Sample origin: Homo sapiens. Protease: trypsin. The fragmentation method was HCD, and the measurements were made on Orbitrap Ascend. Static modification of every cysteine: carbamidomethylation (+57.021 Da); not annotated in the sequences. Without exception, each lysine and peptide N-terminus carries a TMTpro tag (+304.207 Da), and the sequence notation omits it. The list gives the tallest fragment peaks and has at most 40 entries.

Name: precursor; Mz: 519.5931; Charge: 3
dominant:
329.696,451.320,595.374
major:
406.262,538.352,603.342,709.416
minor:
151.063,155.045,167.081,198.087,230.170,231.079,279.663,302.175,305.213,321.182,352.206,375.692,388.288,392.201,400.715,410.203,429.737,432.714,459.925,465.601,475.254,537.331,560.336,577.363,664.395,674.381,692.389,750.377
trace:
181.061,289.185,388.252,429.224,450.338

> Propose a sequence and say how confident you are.
TNT[Phospho]M[Oxidation]NGSK
Reliability: strong
Lower-ranked matches: T[Phospho]NTM[Oxidation]NGSK, very weak
The peaks do not settle the modification site.

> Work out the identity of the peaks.
595.374 y3 | 451.320 y1 | 603.342 b3-H3PO4 | 538.352 y2 | 709.416 y4 | 406.262 b1 | 577.363 y3-H2O | 692.389 y4-NH3 | 750.377 b4-H3PO4 | 305.213 intact tag | 289.185 y3-H2O^2+

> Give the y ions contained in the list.
y1, y2, y3 and y4.

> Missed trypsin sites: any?
Count: 0.

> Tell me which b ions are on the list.
b1.

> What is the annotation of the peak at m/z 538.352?
The peak at m/z 538.352 is the ion y2, which here means the last 2 residues (SK), charge 1+.